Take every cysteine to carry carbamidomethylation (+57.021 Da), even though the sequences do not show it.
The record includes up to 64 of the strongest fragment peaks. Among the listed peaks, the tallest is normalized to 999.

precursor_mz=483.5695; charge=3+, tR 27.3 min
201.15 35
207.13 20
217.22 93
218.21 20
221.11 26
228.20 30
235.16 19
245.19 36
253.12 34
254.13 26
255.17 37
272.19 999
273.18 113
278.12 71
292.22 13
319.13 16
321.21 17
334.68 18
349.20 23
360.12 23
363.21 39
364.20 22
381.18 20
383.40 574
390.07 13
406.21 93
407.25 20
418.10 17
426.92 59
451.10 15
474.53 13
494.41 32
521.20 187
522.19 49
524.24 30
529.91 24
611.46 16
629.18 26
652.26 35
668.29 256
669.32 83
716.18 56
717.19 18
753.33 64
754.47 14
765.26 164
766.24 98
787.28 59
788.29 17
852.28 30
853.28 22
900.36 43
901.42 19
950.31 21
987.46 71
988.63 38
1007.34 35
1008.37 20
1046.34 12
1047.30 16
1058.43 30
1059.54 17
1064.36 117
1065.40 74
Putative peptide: IGGYASFTQHDPR
Confidence: near certain
Other candidates: none
PTMs: none
Formula: C64H93N19O20
Precursor mass error: +1.5 ppm
Bond coverage: 9 of 12
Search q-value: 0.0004
Protein's organism: Bacillus subtilis
Order not shown by the fragments: H10-D11, P12-R13
Peak identities:
272.19  y2
524.24  y4
652.26  y5
753.33  y6
900.36  y7
987.46  y8
494.41  y8(2+)
1058.43  y9
529.91  y9(2+)
668.29  y12(2+)
228.20  b3
255.17  y2-NH3
754.47  y6 isotope
901.42  y7 isotope
988.63  y8 isotope
1059.54  y9 isotope

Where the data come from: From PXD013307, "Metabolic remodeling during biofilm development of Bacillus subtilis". Sampled organism(s): Bacillus subtilis subsp. subtilis NCIB 3610 = ATCC 6051 = DSM 10. Proteins were proteolysed with trypsin. For these spectra the fragmentation method was HCD. Fragments were measured at unit resolution, so match them within 0.5 m/z.